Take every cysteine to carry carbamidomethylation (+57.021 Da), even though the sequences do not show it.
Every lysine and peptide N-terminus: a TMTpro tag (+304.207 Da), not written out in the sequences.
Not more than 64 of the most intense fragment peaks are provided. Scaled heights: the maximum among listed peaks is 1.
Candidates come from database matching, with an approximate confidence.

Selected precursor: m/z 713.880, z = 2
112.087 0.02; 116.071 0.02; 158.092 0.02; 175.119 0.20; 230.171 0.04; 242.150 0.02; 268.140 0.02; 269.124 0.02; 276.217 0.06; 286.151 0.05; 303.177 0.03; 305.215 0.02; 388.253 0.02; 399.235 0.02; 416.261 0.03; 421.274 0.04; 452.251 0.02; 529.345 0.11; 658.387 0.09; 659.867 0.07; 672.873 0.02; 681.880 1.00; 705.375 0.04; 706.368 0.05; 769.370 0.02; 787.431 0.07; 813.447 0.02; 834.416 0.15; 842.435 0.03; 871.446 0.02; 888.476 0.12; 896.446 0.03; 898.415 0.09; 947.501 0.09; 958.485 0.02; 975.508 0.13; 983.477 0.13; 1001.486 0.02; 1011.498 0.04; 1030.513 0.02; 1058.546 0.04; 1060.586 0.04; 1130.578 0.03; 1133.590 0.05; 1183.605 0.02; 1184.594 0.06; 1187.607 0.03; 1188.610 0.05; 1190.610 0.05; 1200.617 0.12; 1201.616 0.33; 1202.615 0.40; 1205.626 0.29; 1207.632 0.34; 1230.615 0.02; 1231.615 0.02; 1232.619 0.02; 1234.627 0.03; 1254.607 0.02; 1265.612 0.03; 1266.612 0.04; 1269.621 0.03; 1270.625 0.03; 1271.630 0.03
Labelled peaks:
m/z 112.09: imm R-NH3
m/z 158.09: y1-NH3
m/z 175.12: y1
m/z 286.15: y2-NH3
m/z 303.18: y2
m/z 305.22: whole tag
m/z 399.24: y3-NH3
m/z 416.26: y3
m/z 452.25: b1
m/z 529.35: y4
m/z 658.39: y5
m/z 681.88: parent-CH4SO²⁺
m/z 705.38: b4-CH4SO
m/z 769.37: b4
m/z 787.43: y6
m/z 834.42: b5-CH4SO
m/z 871.45: y7-NH3
m/z 888.48: y7
m/z 898.42: b5
m/z 947.50: b6-CH4SO
m/z 958.49: y8-NH3
m/z 975.51: y8
m/z 1011.50: b6
m/z 1060.59: b7-CH4SO
m/z 1234.63: b8-H2O
Sequence: M[+15.9949]STEEIIQR
Confidence in the match: secure
Lower-ranked matches: none found
Formula: C53[13C]7H104N14[15N]2O21S
Theoretical neutral mass: 1425.7458 Da
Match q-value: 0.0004
Protein match: 26S proteasome regulatory subunit 6A (PSMC3, P17980)
Residues: 36-44
Organism: Homo sapiens
Neutral mass: 1425.745 Da
Stretches of unproven order: none

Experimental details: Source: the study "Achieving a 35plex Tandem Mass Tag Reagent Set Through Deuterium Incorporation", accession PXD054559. Sample organism: Homo sapiens. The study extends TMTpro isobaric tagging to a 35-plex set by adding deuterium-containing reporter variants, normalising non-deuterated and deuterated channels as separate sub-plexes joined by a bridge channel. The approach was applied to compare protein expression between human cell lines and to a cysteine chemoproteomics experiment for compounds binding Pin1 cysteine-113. Conditions of this sample: material: cells. Protein digestion was performed with trypsin. The fragmentation method was HCD.